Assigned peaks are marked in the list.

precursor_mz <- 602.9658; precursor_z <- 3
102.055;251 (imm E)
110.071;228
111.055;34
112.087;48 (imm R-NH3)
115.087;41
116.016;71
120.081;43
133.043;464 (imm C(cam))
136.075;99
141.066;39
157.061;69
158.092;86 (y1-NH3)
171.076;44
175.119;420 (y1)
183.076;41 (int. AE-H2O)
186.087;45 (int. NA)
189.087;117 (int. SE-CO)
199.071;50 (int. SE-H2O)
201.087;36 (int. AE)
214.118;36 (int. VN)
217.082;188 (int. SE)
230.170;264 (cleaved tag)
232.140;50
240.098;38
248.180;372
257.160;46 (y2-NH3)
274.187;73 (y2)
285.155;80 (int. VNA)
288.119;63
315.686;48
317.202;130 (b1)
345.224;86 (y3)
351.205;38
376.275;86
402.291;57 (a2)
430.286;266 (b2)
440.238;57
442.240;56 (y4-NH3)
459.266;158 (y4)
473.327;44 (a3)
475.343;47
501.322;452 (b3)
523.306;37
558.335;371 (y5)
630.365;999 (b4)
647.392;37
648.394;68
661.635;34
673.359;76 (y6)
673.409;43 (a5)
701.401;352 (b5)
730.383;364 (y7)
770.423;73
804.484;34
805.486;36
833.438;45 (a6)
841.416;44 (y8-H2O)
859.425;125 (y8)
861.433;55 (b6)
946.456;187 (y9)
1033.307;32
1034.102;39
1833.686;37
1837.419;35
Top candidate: [TMT6plex]-SLAEAC[Carbamidomethyl]SEGDVNAVR
P(correct): 99%
Mods: a TMT 6/10/11-plex tag on the N-terminus and carbamidomethylation on C6 | Molecular formula: C70[13C]4H124N21[15N]O28S | Share of listed intensity explained: 76% | Backbone bonds with an ion: 14 of 14 | From protein: Ankyrin repeat domain-containing protein 17 (Ankrd17, Q99NH0) | Species: Mus musculus | Stretches of unproven order: none

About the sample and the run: The material is from Mus musculus. Conditions of this sample: material: primary lung fibroblasts; tmt channels: control, hypoosmotic, hyperosmotic, low temperature, high temperature (duplicates) mixed in one run. The protease used was trypsin. Acquired on Q Exactive with HCD.